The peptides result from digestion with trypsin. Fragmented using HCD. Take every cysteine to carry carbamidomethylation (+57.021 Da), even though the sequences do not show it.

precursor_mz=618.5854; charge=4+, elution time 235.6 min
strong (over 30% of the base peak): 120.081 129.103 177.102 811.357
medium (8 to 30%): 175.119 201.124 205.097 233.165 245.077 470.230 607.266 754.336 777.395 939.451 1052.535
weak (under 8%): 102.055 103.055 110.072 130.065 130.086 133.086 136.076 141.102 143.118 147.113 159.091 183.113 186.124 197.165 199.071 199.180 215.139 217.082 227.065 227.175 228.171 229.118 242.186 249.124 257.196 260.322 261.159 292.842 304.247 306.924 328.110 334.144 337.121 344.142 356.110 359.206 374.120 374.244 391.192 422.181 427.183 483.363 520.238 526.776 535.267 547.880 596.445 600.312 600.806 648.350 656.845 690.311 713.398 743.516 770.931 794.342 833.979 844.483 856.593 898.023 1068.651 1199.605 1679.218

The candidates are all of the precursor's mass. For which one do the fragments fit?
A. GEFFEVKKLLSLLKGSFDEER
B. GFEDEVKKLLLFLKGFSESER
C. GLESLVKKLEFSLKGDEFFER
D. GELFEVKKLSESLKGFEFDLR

Select B (GFEDEVKKLLLFLKGFSESER).

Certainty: near certain, 99%
Peaks accounted for:
120.081  F immonium
177.102  a2
811.357  y7
939.451  y8
201.124  internal EV-CO
175.119  y1
205.097  b2
607.266  y5
470.230  y8++
754.336  y6
233.165  internal LF-CO
1052.535  y9
245.077  internal ED
242.186  internal KL
227.175  internal LL
391.192  y3
261.159  internal LF
102.055  E immonium
199.180  internal LL-CO
374.120  internal EDE
229.118  internal EV
217.082  internal SE
656.845  y11++
227.065  internal ED-H2O
600.312  y10++
1199.605  y10
356.110  internal EDE-H2O
520.238  y4
898.023  y15++
526.776  y9++
374.244  internal LLF
257.196  internal KK
794.342  y7-NH3
228.171  internal VK
344.142  internal DEV
833.979  y14++
713.398  y12++
483.363  internal KKLL
199.071  internal SE-H2O
186.124  internal KG
334.144  b3